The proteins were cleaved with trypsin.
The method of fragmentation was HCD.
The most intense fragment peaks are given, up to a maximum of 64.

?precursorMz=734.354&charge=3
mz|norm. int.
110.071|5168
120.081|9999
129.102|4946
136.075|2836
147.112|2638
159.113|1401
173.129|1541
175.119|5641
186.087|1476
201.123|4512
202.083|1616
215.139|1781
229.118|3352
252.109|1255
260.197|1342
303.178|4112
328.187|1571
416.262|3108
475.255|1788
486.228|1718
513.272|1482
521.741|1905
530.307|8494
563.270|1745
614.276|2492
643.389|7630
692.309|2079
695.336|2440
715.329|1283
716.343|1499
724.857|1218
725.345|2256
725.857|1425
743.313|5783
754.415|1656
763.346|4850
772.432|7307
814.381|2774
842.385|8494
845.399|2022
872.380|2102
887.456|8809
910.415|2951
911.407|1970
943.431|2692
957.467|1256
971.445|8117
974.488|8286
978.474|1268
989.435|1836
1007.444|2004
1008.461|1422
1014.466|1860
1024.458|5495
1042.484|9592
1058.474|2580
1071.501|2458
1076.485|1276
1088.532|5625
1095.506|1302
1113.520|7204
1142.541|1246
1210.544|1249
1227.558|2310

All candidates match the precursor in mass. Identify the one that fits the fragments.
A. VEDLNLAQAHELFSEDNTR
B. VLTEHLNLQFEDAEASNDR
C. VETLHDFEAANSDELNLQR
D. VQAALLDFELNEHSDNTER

Final answer: C, VETLHDFEAANSDELNLQR.

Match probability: 99%
Marked peaks: 110.071 -> imm(H) | 120.081 -> imm(F) | 175.119 -> y1 | 186.087 -> int(AN) | 201.123 -> a2 | 202.083 -> int(NS) | 215.139 -> int(TL) | 229.118 -> b2 | 303.178 -> y2 | 416.262 -> y3 | 486.228 -> b8++ | 521.741 -> b9++ | 530.307 -> y4 | 643.389 -> y5 | 695.336 -> b6 | 754.415 -> y6-H2O | 772.432 -> y6 | 887.456 -> y7 | 957.467 -> y8-NH3 | 971.445 -> b8 | 974.488 -> y8 | 1042.484 -> b9 | 1071.501 -> y9-NH3 | 1088.532 -> y9 | 1095.506 -> b10-H2O | 1113.520 -> b10 | 1142.541 -> y10-NH3 | 1210.544 -> b11-NH3 | 1227.558 -> b11